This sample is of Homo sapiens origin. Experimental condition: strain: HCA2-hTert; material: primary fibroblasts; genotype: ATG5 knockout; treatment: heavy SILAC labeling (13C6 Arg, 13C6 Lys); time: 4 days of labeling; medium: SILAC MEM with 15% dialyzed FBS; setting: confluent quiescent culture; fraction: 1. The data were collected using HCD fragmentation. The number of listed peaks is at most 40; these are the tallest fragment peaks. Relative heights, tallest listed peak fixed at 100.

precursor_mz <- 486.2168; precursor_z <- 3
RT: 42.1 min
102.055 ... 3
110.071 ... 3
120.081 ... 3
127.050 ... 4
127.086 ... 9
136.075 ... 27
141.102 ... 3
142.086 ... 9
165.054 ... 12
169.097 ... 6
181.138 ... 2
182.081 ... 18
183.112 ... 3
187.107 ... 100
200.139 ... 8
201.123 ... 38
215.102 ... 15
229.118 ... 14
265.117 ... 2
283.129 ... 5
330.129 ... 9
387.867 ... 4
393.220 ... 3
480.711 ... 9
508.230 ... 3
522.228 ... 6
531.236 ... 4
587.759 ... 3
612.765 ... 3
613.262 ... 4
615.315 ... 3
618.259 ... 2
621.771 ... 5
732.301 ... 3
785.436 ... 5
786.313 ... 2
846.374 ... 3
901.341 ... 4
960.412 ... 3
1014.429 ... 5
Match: DVDIIDHHDNTY
Confidence: confident, 99%
Other possibilities: none in contention
Molecular formula: C62H89N17O24
Theoretical neutral mass: 1455.6266 Da
Explained intensity: 70%
Protein's organism: Homo sapiens
Observed mass: 1455.629 Da
Stretches of unproven order: D1-V2, H7-N10
Annotation:
  182.081 y1+
  283.129 y2+
  786.313 y6+
  901.341 y7+
  1014.429 y8+
  621.771 y10++
  215.102 b2+
  330.129 b3+
  587.759 b10++
  265.117 y2-H2O+
  612.765 y10-H2O++
  613.262 y10-NH3++
  187.107 a2+
  201.123 int DI-CO
  229.118 int DI
  110.071 imm(H)
  136.075 imm(Y)